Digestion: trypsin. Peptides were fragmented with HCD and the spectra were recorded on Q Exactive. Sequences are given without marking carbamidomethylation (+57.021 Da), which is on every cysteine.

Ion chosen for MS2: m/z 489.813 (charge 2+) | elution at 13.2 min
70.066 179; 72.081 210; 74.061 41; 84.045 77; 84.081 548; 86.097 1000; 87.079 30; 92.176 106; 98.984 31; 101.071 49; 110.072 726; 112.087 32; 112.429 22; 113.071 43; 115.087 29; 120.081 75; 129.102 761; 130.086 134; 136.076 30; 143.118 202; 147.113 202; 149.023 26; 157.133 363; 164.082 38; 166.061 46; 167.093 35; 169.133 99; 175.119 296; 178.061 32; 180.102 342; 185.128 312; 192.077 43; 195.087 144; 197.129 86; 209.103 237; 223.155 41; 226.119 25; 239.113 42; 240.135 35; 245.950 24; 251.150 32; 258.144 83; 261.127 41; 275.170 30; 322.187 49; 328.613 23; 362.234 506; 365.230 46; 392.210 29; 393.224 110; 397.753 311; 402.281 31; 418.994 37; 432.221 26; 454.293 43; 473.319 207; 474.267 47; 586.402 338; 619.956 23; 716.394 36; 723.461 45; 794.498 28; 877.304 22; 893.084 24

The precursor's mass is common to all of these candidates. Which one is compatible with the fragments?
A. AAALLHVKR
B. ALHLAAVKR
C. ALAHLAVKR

ALAHLAVKR (C). How many b and y ions match? 3 for A, 8 for B and 11 for C.

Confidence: confident
What each peak is: 175.119 [y1+] | 402.281 [y3+] | 473.319 [y4+] | 586.402 [y5+] | 723.461 [y6+] | 362.234 [y6++] | 794.498 [y7+] | 397.753 [y7++] | 454.293 [y8++] | 185.128 [b2+] | 393.224 [b4+] | 157.133 [a2+] | 365.230 [a4+] | 209.103 [int. AH] | 223.155 [int. HL-CO] | 251.150 [int. HL] | 322.187 [int. LAH] | 72.081 [imm. V] | 84.081 [imm. K-NH3] | 86.097 [imm. L/I] | 110.072 [imm. H] | 112.087 [imm. R-NH3]